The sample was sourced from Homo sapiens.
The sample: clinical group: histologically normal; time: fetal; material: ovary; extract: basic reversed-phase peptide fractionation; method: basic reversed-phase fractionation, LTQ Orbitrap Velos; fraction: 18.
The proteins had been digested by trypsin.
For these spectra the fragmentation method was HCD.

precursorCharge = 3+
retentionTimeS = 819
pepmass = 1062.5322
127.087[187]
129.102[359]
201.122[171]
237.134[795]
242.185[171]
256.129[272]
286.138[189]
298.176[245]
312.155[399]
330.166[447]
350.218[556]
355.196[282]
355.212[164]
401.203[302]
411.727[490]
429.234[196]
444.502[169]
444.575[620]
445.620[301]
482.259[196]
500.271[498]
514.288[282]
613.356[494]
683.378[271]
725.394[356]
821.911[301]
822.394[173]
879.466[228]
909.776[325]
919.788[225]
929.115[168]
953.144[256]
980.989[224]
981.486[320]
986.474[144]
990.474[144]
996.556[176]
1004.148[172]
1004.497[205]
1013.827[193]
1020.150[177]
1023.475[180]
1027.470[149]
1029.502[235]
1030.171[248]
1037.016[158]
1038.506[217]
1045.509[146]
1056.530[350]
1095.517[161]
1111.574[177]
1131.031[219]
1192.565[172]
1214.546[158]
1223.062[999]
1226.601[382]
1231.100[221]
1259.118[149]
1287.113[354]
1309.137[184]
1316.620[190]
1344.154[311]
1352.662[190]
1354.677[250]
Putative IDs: {"VTEVALKGEGTEEAEC(+57.02)KKDDALELQSHAK": 0.99}
Mods: carbamidomethylation on C16
Theoretical neutral mass: 3184.5558 Da
Protein: A-kinase anchor protein 12 (AKAP12, Q02952)
Location: 1299-1327
Identified fragments: y1-H2O 129.10 | b2 201.12 | b3-H2O 312.16 | b3 330.17 | y3 355.21 | TEVA internal 401.20 | b4 429.23 | b5-H2O 482.26 | b5 500.27 | b6 613.36 | y6 683.38 | y14^2 821.91 | y17^2 986.47 | y9 996.56 | b19-NH3^2 1029.50 | prec-H2O^3 1056.53 | b20^2 1095.52 | y10 1111.57 | b21^2 1131.03 | y22-NH3^2 1214.55 | y22^2 1223.06 | y11 1226.60 | y23^2 1287.11 | y12 1354.68